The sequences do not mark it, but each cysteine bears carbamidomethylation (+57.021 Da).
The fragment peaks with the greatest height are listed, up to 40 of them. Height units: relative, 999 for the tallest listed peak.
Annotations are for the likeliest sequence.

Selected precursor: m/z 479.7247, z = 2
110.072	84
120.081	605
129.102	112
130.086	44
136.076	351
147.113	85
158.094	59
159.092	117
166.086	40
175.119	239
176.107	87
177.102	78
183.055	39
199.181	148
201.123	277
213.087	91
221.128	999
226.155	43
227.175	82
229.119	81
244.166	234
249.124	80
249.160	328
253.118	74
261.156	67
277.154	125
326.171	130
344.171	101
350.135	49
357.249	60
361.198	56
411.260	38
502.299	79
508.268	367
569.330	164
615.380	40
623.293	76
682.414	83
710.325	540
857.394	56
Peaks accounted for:
175.119 → y(1) +R
361.198 → y(2) +W
508.268 → y(3) +F
623.293 → y(4) +D
710.325 → y(5) +S
857.394 → y(6) +F
249.124 → b(2) +TF
158.094 → y(1)-NH3
344.171 → y(2)-NH3
221.128 → a(2)
350.135 → internal FSD
120.081 → imm(F)
159.092 → imm(W)
Candidate: TFSDFWR
Probability correct: 99%
Alternatives: -
Molecular formula: C46H59N11O12
Calculated mass: 957.4345 Da
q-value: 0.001
Precursor neutral mass: 957.435 Da
Order not fixed by the main ion series: none

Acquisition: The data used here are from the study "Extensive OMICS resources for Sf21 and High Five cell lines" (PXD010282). The study covers Spodoptera frugiperda and Trichoplusia ni. Sample details: strain: Sf21; material: cells; extract: tryptic peptides, high pH reversed-phase prefractionated; method: MaxQuant Andromeda peak list, HCD FTMS. The digestion used trypsin. Peaks come from MaxQuant's processed lists, in which most multiply charged fragments are given as 1+.